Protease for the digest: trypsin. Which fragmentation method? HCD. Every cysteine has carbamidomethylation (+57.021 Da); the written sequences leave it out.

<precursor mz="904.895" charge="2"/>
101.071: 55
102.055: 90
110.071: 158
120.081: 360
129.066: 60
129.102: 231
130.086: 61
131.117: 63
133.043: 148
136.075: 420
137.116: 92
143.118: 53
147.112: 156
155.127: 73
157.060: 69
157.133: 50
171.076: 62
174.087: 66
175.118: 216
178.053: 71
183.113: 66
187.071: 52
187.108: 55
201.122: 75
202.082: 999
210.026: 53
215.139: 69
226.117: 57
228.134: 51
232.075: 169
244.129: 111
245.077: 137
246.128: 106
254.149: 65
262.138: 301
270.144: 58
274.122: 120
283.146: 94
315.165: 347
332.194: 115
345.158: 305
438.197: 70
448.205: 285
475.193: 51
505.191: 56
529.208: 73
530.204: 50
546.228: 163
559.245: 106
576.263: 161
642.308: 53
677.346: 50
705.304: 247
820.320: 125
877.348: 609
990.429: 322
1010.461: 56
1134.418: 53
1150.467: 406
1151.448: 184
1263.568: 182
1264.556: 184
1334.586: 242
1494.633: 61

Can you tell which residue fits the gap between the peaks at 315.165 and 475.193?
With a residue mass of 160.031, cysteine (C) with carbamidomethylation matches the gap of 160.028.

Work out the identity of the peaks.
mz,ion
147.112,y1+ +K
262.138,y2+ +N[Deamidated]
448.205,y4+ +GE
576.263,y5+ +Q
705.304,y6+ +E
820.320,y7+ +D
877.348,y8+ +G
990.429,y9+ +I
1150.467,y10+ +C
1263.568,y11+ +L
1334.586,y12+ +A
1494.633,y13+ +C
202.082,b2+ +SN
315.165,b3+ +L
475.193,b4+ +C
546.228,b5+ +A
129.102,y1-H2O+
130.086,y1-NH3+
244.129,y2-H2O+
559.245,y5-NH3+
529.208,b5-NH3+
174.087,a2+
187.071,internal GE
228.134,internal NL
232.075,internal CA
245.077,internal DE
246.128,internal LC-CO
274.122,internal LC
345.158,internal LCA
505.191,internal CALC
101.071,Imm-Q
102.055,Imm-E
133.043,Imm-C(cam)

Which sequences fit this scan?
SNLCALCIGDEQGEN[Deamidated]K
P(correct): 0.99
Next best: nothing close

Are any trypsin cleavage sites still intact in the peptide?
Zero.

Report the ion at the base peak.
The identity of the m/z 202.082 peak is b2+: the first 2 residues (SN), charge 1+.

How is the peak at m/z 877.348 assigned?
At m/z 877.348: y8+, corresponding to the last 8 residues (GDEQGENK), charge 1+.

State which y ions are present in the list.
y1, y2, y4, y5, y6, y7, y8, y9, y10, y11, y12 and y13.